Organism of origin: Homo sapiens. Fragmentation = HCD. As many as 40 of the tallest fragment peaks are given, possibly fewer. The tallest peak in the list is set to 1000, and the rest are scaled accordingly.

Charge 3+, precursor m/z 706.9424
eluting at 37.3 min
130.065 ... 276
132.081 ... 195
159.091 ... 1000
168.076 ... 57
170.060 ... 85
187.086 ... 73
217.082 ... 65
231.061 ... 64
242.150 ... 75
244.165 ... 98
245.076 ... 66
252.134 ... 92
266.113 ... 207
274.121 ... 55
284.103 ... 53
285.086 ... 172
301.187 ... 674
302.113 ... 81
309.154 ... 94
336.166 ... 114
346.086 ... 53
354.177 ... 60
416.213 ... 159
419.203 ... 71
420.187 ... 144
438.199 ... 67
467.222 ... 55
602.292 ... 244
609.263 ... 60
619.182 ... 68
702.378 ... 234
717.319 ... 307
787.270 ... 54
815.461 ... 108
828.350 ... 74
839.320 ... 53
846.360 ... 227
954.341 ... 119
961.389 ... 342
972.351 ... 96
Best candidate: QGPATGDDDDWDEDWDGPK (prob. 0.99)
Theoretical neutral mass: 2117.8086 Da | Error: -1.5 ppm | Explained intensity: 69% | Backbone bonds with an ion: 9 of 18 | From protein: Sorting nexin-9 (SNX9, Q9Y5X1) | Species: Homo sapiens | Precursor neutral mass: 2117.805 Da | Order not shown by the fragments: Q1-A4, T5-D10, P18-K19
Labelled peaks: imm W (159.091) | y3 (301.187) | y8 (961.389) | y6 (717.319) | y5 (602.292) | y7 (846.360) | b3-NH3 (266.113) | y4 (416.213) | b10-H2O (954.341) | b4-H2O (336.166) | y2 (244.165) | b10 (972.351) | DW internal (302.113) | y7-H2O (828.350) | b5-NH3 (438.199) | DE internal (245.076) | DE-CO internal (217.082) | DD internal (231.061) | b4 (354.177) | b7-H2O (609.263) | b2-H2O (168.076) | DDD internal (346.086) | b9-H2O (839.320)